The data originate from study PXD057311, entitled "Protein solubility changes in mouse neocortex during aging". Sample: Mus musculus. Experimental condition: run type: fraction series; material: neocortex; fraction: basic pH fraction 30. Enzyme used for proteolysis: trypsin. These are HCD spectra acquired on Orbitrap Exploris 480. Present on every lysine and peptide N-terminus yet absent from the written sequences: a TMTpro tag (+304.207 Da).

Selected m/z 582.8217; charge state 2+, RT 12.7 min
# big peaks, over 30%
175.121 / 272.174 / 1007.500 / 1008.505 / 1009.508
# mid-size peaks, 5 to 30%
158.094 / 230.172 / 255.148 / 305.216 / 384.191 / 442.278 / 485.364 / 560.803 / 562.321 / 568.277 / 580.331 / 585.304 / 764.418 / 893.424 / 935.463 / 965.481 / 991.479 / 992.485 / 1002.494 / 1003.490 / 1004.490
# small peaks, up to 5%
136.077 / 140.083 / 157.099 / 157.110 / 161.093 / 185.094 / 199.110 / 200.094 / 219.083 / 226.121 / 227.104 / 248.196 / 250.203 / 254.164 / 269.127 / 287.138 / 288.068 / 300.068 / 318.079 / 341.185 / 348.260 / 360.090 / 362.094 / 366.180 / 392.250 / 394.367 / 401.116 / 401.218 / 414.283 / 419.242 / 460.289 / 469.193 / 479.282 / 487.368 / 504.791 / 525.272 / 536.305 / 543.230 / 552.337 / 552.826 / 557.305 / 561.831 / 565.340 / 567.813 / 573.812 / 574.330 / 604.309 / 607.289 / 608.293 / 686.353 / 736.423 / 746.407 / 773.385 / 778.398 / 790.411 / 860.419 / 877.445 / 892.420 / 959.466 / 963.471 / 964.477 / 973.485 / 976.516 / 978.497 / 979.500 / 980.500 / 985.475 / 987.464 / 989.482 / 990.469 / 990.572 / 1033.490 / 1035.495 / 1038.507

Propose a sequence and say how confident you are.
SSTPSPER
Probability correct: 0.90

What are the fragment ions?
175.121 -> y1+, 401.218 -> y3+, 585.304 -> y5+, 686.353 -> y6+, 773.385 -> y7+, 392.250 -> b1+, 479.282 -> b2+, 580.331 -> b3+, 764.418 -> b5+, 157.110 -> y1-H2O+, 158.094 -> y1-NH3+, 287.138 -> y2-NH3+, 384.191 -> y3-NH3+, 568.277 -> y5-NH3+, 562.321 -> b3-H2O+, 746.407 -> b5-H2O+, 552.337 -> a3+, 736.423 -> a5+, 573.812 -> parent-H2O++, 305.216 -> whole tag